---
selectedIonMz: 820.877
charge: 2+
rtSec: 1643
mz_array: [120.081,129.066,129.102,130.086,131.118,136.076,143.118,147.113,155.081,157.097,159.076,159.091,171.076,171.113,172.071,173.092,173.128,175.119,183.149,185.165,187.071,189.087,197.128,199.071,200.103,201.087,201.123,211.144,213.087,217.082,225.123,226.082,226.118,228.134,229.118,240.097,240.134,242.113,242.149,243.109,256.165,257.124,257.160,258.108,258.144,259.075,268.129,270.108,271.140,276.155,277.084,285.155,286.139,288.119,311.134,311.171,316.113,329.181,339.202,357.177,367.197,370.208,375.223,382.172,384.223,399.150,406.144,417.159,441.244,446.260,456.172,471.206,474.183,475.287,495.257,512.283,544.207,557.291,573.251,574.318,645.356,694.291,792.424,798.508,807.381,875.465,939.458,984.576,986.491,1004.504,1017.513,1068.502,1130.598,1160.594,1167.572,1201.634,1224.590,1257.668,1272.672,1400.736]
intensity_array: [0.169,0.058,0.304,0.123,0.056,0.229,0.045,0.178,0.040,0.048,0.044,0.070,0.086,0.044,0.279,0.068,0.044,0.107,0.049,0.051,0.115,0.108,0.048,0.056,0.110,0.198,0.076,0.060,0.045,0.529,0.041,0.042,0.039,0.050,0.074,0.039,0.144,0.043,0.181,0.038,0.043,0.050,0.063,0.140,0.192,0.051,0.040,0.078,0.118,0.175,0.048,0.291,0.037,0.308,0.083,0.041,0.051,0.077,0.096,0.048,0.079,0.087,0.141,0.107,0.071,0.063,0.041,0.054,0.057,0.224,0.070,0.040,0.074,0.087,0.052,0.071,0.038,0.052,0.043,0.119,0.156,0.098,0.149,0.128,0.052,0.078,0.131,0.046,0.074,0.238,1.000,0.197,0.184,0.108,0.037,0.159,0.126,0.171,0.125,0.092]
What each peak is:
120.081: imm(F)
129.102: y1-H2O
130.086: y1-NH3
147.113: y1
189.087: a2
199.071: b2-H2O
217.082: b2
240.097: int(AEG-H2O)
258.108: int(AEG)
258.144: y2-H2O
268.129: int(EGV-H2O)
270.108: b3-H2O
271.140: int(AQA)
276.155: y2
286.139: int(EGV)
288.119: b3
316.113: int(DAE)
357.177: int(AEGV)
370.208: int(AQAV)
375.223: y3
399.150: b4-H2O
417.159: b4
446.260: y4
456.172: b5-H2O
474.183: b5
557.291: y5-NH3
573.251: b6
574.318: y5
645.356: y6
792.424: y7
875.465: y8-CH4SO
939.458: y8
1004.504: y9-CH4SO
1068.502: y9
1160.594: y11-CH4SO
1167.572: y10
1224.590: y11
Candidate sequences:
- TDAEGVEM[+15.9949]FAQAVEK	99%
Chemical formula: C69H109N17O27S
Monoisotopic mass: 1639.7400 Da
Explained intensity: 44%
Bond coverage: 13 of 14
Measured neutral mass: 1639.739 Da
Likely also present: GNLVDGTGEPLIGATVK/2 at m/z 820.95, with b2 172.071, b3 285.155, b4 384.223, y5 475.287, y8 798.508, y10 984.576, y13 1257.668

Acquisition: Enzyme: trypsin. Spectra were acquired by HCD fragmentation; the instrument was Q Exactive.